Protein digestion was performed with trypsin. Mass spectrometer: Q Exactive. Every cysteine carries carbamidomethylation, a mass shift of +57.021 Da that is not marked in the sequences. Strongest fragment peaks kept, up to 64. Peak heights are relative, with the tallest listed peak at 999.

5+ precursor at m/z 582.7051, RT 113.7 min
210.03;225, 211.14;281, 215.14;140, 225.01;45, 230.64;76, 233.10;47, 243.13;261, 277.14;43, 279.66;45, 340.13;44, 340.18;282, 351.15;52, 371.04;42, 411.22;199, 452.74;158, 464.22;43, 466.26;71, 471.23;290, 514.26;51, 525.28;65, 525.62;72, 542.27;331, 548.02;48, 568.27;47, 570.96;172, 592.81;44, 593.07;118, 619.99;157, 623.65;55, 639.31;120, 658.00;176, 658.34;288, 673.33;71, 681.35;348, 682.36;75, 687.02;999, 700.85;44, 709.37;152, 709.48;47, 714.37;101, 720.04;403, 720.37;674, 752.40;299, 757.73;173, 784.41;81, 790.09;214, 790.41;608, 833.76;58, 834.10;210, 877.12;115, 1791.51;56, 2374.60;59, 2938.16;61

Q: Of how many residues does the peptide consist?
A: 25 residues long.

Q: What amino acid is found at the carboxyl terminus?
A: Arginine [R].

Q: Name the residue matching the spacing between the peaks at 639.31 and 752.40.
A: The observed gap, 113.09, agrees with the residue mass of leucine or isoleucine (L/I), 113.08.

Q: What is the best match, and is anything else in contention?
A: {"APLEMPLVSNFHRPTSVETLTERER": "99%"}

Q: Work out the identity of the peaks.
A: {"y17^3": 687.02, "y18^3 M+1": 720.37, "y18^3": 720.04, "b5": 542.27, "b7": 752.40, "int. PLEM": 471.23, "y16^3 M+1": 658.34, "int. PLE": 340.18, "int. PL": 211.14, "int. LE": 243.13, "y20^3": 790.09, "b4": 411.22, "y16^3": 658.00, "y19^3": 757.73, "y14^3": 570.96, "y7^2": 452.74, "y15^3": 619.99, "y12^2": 709.37, "int. TL": 215.14, "b6": 639.31, "y3^2": 230.64, "y5-NH3": 673.33, "y13^3": 525.28, "y21^3": 833.76, "y12-NH3^2": 700.85}

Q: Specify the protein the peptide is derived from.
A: Putative 2-oxoglutarate dehydrogenase subunit (C3747_9g293, A0A2V2XGN7, Trypanosoma cruzi), residues 74 to 98; the same sequence is also encoded elsewhere (other genes: 2).

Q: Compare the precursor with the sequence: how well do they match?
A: The deviation from the calculated m/z of 582.7046 is +0.9 ppm.

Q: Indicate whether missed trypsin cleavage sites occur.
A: Uncut after R23; total 1.